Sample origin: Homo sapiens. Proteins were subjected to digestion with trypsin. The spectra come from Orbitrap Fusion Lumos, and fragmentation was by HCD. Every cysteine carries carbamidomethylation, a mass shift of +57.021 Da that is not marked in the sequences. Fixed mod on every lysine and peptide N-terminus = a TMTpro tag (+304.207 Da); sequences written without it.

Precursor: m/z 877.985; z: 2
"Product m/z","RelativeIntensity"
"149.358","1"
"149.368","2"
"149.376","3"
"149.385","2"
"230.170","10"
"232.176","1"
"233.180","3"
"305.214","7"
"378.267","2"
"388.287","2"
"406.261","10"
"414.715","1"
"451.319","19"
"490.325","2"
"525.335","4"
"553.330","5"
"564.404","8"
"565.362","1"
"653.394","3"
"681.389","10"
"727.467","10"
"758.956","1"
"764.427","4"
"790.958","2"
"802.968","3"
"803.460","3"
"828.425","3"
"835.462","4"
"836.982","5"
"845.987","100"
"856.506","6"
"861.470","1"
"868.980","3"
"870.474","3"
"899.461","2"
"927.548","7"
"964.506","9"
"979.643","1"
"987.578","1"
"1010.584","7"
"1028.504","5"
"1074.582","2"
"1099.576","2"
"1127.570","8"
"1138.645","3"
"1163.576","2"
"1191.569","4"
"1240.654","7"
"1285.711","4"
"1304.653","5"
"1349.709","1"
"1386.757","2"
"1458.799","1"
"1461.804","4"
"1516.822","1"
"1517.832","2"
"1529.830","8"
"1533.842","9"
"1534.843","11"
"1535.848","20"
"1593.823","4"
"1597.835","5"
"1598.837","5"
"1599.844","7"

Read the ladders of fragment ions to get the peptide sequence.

The precursor is at m/z 877.985, its charge is 2+, and its neutral mass is 1753.955 Da.

y ions, from the C-terminus, starting at water plus a proton (19.018):
y1 451.319: +432.301 = K(+304.21)
y2 564.404: +113.085 = L/I
y3 727.467: +163.063 = Y
y4 856.506: +129.039 = E
y5 927.548: +71.042 = A
y6 1074.582: +147.034 = M(+15.99)
y8 1349.709: +275.127 = possibly F + Q (order not shown)
Subtracting the last y ion from MH+: 405.25 = T with the terminal +304.21

b series | from N-terminus | start H+ (1.007):
b1 406.261: +405.254 = T with the terminal +304.21
b2 553.330: +147.069 = F
b3 681.389: +128.059 = Q
b4 828.425: +147.036 = M(+15.99)
b5 899.461: +71.036 = A
b6 1028.504: +129.043 = E
b7 1191.569: +163.065 = Y
b8 1304.653: +113.084 = L/I
Gap between the last b ion and the whole peptide (MH+, less water): 432.30 = K(+304.21)

Calculated mass 1753.957 Da; matched peptide TFQM[+15.9949]AEYLK. The mass differences alone cannot distinguish L from I.

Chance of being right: 99%
Peaks accounted for: {"305.214": "cleaved tag", "378.267": "a1", "406.261": "b1", "451.319": "y1", "525.335": "a2", "553.330": "b2", "564.404": "y2", "653.394": "a3", "681.389": "b3", "727.467": "y3", "764.427": "b4-CH4SO", "828.425": "b4", "835.462": "b5-CH4SO", "845.987": "precursor-CH4SO++", "856.506": "y4", "868.980": "precursor-H2O++", "899.461": "b5", "927.548": "y5", "964.506": "b6-CH4SO", "1010.584": "y6-CH4SO", "1028.504": "b6", "1074.582": "y6", "1127.570": "b7-CH4SO", "1138.645": "y7-CH4SO", "1163.576": "a7", "1191.569": "b7", "1240.654": "b8-CH4SO", "1285.711": "y8-CH4SO", "1304.653": "b8", "1349.709": "y8"}